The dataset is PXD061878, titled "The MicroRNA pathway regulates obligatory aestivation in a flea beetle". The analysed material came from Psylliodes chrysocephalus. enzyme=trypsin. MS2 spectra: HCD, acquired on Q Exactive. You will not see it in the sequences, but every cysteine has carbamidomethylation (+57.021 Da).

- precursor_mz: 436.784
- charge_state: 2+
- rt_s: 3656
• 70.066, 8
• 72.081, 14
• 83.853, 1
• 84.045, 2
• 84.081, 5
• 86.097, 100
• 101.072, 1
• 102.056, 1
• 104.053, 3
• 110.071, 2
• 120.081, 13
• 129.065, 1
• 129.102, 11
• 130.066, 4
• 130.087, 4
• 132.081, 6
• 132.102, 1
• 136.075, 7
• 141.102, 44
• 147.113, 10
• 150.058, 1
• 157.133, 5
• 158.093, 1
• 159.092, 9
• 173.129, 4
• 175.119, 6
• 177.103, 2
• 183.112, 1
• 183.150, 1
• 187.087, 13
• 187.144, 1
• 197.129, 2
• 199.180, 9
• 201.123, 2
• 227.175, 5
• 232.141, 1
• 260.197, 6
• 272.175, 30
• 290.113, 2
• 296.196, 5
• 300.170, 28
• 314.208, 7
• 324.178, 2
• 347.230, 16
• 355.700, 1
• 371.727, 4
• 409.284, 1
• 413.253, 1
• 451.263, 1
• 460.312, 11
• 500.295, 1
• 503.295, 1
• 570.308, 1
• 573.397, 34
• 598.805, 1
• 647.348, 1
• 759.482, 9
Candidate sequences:
#1 LWLISLK [0.99]
Modifications: none; Chemical formula: C44H73N9O9; Theoretical neutral mass: 871.5531 Da; Intensity explained: 67%; Cleavages seen: 6 of 6; Source protein: Retinol dehydrogenase 11 (PSYICH_LOCUS10804, A0A9P0CYP2); Organism: Psylliodes chrysocephalus; Order not fixed by the main ion series: none
Peak identities: 84.08 is imm(K-NH3); 86.10 is imm(L/I); 129.10 is y1-H2O; 130.09 is y1-NH3; 147.11 is y1; 159.09 is imm(W); 173.13 is int IS-CO; 183.11 is int IS-H2O; 199.18 is int LI-CO; 201.12 is int IS; 227.18 is int LI; 260.20 is y2; 272.18 is a2; 296.20 is int LIS-H2O; 300.17 is b2; 314.21 is int LIS; 347.23 is y3; 371.73 is y6-NH3 2+; 413.25 is b3; 460.31 is y4; 573.40 is y5; 759.48 is y6